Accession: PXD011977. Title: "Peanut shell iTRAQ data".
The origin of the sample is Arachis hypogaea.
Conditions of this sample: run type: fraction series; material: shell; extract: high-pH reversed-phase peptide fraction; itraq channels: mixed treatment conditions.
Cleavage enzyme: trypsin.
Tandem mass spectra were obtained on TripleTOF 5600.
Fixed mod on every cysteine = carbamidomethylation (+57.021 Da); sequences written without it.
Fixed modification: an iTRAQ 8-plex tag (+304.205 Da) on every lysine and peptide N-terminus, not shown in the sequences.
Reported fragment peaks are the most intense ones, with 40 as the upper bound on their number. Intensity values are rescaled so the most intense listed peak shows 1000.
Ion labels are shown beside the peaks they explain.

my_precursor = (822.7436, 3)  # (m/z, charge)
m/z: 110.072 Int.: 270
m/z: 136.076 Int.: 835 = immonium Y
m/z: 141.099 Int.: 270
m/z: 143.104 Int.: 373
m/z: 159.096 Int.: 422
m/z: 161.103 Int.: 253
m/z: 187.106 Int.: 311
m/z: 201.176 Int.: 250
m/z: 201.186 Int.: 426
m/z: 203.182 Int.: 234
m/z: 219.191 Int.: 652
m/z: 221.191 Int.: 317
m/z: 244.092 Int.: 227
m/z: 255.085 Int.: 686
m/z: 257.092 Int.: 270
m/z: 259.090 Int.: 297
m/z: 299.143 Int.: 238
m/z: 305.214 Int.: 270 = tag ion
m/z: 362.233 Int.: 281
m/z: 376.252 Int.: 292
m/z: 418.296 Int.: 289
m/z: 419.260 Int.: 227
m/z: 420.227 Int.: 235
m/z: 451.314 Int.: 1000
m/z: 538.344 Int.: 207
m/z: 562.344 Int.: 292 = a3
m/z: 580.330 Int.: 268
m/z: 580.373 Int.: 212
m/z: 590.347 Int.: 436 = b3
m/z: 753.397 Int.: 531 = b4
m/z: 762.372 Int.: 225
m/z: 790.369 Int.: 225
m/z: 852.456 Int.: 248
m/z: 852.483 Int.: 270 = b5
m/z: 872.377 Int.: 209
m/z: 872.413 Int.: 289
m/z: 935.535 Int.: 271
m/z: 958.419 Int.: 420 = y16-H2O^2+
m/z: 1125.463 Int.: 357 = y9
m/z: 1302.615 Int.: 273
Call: DLGYVYVNIDDCWSSVTR - low
Precursor neutral mass: 2465.209 Da